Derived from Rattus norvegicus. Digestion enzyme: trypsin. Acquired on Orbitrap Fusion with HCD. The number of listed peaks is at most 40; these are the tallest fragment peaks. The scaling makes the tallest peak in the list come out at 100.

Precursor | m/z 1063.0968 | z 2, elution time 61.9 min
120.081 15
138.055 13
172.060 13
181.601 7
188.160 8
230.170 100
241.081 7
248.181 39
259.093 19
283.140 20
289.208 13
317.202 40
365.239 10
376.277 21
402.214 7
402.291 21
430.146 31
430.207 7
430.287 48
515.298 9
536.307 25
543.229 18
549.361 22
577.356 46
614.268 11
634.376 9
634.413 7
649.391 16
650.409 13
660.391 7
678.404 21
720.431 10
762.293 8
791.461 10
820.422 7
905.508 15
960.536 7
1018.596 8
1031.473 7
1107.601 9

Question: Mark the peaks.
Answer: 376.277 is y1; 536.307 is y2; 649.391 is y3; 720.431 is y4; 791.461 is y5; 905.508 is y6; 1018.596 is y7; 317.202 is b1; 430.287 is b2; 577.356 is b3; 678.404 is b4; 960.536 is b7; 1107.601 is b8; 660.391 is b4-H2O; 289.208 is a1; 402.291 is a2; 549.361 is a3; 650.409 is a4; 283.140 is int. PGQ; 430.207 is int. PGQF; 120.081 is imm. F; 230.170 is intact tag

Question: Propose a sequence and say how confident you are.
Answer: (tmt)-SLFTPGQFINAALC(cam)K(tmt)
Est. probability: 0.99

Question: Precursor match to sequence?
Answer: -0.8 ppm, based on a calculated m/z of 1063.0976.